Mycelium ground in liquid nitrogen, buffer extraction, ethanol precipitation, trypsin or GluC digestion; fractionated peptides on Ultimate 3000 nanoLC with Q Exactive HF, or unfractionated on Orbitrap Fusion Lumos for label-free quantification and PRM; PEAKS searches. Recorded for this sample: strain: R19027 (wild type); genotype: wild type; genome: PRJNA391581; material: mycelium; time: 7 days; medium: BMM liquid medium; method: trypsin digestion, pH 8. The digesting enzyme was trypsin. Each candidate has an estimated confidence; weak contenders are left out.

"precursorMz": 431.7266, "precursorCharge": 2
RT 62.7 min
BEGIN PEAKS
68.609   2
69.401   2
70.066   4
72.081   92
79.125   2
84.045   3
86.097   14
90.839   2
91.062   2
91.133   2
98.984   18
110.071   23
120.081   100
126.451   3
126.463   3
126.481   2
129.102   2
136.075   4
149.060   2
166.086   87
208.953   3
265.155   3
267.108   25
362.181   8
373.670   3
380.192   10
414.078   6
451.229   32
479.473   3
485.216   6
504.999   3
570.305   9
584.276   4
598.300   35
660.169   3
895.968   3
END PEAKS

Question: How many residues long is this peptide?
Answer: A total of 7 residues.

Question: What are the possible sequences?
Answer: HEIAFVF [0.95]

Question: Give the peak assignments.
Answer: y_1 (166.086) | y_2 (265.155) | b_2 (267.108) | b_3 (380.192) | b_4 (451.229) | b_5 (598.300) | b_3-H2O (362.181) | a_5 (570.305) | V immonium (72.081) | E-H2O immonium (84.045) | L/I immonium (86.097) | H immonium (110.071) | F immonium (120.081)

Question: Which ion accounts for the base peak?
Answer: The ion F immonium accounts for m/z 120.081: the immonium ion of phenylalanine.

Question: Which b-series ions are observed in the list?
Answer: b2, b3, b4 and b5.